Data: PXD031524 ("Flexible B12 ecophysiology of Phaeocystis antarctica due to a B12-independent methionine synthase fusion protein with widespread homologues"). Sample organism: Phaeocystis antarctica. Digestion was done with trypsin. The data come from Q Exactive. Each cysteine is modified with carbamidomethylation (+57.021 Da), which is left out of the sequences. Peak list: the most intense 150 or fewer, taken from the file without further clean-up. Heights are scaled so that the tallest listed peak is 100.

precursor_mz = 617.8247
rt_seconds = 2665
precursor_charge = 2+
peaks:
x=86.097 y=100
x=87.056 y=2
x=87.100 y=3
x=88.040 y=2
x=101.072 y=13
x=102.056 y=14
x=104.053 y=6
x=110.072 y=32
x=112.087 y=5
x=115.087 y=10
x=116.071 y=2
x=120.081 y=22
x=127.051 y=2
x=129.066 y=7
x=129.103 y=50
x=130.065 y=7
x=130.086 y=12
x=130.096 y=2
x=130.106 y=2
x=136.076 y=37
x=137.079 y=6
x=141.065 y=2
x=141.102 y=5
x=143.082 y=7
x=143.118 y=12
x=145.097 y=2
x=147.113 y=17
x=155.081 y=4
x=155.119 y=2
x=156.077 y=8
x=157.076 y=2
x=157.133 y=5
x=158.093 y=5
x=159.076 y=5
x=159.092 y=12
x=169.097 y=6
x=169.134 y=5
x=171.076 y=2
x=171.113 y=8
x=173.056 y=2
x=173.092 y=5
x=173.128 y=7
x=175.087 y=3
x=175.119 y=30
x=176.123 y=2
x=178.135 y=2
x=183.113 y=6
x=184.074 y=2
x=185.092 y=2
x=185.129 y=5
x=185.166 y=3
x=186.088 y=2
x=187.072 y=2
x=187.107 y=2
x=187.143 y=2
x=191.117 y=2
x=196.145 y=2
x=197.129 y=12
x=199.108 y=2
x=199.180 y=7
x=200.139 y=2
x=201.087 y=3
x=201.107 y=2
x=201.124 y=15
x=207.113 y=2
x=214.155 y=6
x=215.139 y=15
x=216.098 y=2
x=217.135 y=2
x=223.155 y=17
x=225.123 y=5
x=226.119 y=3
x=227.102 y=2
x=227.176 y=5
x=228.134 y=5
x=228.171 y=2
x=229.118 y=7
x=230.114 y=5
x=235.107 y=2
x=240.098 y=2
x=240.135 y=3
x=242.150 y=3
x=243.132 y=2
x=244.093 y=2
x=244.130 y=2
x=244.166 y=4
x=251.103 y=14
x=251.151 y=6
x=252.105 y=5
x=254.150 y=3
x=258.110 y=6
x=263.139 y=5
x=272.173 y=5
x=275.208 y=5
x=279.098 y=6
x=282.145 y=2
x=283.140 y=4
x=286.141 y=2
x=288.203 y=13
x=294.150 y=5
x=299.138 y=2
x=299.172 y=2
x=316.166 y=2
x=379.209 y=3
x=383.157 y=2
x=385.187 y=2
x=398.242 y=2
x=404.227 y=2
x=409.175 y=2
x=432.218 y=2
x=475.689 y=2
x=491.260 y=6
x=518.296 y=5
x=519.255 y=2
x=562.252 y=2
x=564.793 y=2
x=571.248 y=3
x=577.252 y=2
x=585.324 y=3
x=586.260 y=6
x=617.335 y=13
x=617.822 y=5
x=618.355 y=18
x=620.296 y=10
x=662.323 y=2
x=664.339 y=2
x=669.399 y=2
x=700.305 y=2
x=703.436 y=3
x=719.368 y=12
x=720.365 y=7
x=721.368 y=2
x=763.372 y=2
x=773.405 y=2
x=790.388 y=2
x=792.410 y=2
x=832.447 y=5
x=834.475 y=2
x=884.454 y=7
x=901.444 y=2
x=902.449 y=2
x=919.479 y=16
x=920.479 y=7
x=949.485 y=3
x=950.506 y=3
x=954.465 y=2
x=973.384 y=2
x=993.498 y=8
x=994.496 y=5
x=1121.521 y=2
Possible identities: {"GDLDMSEIVKK": 0.95}
Modifications: none | Backbone bonds with an ion: 6 of 10 | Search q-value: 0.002 | Source protein: ADF-H domain-containing protein (PANT1444_LOCUS8594, A0A7S0HIW0) | Protein positions: 124-134 | Protein's organism: Phaeocystis antarctica | Precursor neutral mass: 1233.635 Da | Residues whose order the peaks leave open: G1-D2, S6-V9
Marked peaks: 86.097 is imm L/I | 87.100 is imm L/I 13C | 88.040 is imm D | 102.056 is imm E | 104.053 is imm M | 129.103 is y1-H2O | 130.086 is y1-NH3 | 147.113 is y1 | 173.056 is b2 | 275.208 is y2 | 286.141 is b3 | 383.157 is b4-H2O | 617.822 is precursor++ | 703.436 is y6 | 834.475 is y7